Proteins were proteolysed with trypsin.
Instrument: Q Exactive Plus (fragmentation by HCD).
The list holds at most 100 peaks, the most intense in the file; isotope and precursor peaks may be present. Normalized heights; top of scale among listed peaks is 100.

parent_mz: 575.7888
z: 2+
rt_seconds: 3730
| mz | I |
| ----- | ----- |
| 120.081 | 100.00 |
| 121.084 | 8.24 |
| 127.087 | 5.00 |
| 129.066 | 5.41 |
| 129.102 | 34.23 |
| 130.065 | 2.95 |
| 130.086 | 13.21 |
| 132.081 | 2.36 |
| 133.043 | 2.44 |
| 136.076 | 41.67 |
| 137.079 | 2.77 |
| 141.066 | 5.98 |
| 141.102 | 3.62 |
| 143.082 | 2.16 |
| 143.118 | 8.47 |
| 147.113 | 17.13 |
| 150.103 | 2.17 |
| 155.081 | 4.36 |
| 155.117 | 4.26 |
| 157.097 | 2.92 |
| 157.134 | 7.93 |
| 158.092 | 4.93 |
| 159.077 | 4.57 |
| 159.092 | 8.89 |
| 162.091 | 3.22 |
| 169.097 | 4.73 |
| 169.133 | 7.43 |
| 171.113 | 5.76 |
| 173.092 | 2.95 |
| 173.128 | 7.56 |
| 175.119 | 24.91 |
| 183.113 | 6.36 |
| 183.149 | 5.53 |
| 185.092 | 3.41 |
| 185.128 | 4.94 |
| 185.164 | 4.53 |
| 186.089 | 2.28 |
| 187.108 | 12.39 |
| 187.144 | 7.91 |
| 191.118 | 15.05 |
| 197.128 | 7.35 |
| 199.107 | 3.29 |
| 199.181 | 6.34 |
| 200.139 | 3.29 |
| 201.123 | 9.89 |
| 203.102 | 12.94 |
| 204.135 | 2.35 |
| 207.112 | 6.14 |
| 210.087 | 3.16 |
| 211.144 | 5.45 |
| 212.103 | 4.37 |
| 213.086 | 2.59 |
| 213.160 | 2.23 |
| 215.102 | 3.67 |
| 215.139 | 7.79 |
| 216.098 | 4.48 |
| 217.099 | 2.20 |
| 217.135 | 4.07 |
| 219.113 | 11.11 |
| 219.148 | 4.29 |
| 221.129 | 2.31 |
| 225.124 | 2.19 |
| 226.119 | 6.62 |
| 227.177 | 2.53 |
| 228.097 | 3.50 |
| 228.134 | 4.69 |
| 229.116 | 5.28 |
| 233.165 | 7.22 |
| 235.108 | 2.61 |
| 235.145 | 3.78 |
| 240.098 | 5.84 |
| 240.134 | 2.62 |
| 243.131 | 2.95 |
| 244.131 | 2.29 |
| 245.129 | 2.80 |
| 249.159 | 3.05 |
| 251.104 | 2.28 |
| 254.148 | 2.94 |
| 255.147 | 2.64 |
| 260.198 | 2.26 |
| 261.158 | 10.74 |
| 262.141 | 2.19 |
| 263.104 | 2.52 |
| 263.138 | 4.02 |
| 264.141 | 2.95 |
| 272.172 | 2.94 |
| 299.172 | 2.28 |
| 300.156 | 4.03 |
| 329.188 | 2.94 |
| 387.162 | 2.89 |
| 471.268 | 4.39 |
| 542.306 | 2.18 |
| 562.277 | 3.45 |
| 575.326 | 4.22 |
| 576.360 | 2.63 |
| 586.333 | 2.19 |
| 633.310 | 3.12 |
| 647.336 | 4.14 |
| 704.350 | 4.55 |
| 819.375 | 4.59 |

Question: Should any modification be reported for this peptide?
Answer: None.

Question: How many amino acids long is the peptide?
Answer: 11 residues long.

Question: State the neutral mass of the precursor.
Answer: Neutral mass = 2 × (m/z − 1.00728) = 1149.563 Da.

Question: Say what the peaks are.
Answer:
175.12 → y1 +R
562.28 → y5
633.31 → y6 +A
704.35 → y7 +A
819.38 → y8 +D
219.11 → b2 +FA
158.09 → y1-NH3
191.12 → a2
300.16 → int AID
120.08 → immonium F
121.08 → immonium F M+1

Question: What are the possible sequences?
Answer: FAIDAAMNAAR
Estimated probability: 98%

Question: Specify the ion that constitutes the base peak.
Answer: Ion immonium F is the peak at m/z 120.081: the immonium ion of phenylalanine.

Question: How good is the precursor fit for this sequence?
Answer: Referenced to the computed m/z of 575.7873, the error is +2.6 ppm.

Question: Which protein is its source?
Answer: Pyruvate:ferredoxin oxidoreductase, beta subunit (ACCUM_3591, A0A5S4ENT4, Candidatus Accumulibacter), residues 56 to 66.